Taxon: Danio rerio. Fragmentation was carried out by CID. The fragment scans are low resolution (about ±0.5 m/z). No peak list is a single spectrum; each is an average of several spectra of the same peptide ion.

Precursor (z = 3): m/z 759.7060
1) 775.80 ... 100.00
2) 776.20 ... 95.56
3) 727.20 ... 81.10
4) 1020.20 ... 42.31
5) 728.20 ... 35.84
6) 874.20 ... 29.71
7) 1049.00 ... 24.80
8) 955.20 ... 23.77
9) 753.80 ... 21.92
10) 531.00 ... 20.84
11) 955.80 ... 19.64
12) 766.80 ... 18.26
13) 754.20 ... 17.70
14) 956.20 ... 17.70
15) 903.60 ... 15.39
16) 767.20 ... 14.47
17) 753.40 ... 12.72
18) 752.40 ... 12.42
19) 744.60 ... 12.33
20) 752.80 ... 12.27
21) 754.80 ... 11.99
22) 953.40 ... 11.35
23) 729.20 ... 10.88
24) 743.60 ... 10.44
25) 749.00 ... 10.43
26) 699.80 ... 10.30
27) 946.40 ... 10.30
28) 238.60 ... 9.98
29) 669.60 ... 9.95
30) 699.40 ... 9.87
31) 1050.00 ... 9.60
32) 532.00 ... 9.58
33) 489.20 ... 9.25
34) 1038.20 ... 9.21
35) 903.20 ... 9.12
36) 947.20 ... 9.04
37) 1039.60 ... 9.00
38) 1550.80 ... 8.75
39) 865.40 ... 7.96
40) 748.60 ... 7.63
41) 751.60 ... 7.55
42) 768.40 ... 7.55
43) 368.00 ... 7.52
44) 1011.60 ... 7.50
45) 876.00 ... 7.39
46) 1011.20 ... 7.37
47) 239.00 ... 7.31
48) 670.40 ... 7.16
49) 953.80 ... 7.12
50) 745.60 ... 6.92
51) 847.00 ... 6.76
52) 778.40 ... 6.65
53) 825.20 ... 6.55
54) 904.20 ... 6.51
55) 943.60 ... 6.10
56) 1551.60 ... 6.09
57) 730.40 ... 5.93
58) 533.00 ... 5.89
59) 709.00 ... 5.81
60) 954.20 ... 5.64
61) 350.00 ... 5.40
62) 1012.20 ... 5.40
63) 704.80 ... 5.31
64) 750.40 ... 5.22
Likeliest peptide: TTGIVLDAGDGVTHNVPVYEGY, probability 99%
Formula: C101H153N25O35 | Monoisotopic mass: 2276.0961 Da | Bond coverage: 11 of 21 | Order not shown by the fragments: G3-I4, D7-D10, G11-H14, N15-V16, P17-V18
Fragment matches: 239.00 y2, 350.00 y3-H2O, 368.00 y3, 531.00 y4, 532.00 y4 iso1, 669.60 b14(2+), 727.20 y6, 728.20 y6 iso1, 753.40 b8-H2O, 766.80 b16-H2O(2+), 775.80 b16(2+), 847.00 y16(2+), 874.20 b18(2+), 903.60 y17(2+), 943.60 b10, 946.40 b19-H2O(2+), 953.40 y18(2+), 955.80 b19(2+), 1011.20 b20-H2O(2+), 1020.20 b20(2+), 1038.20 y20(2+), 1039.60 b21-H2O(2+), 1049.00 b21(2+), 1550.80 b16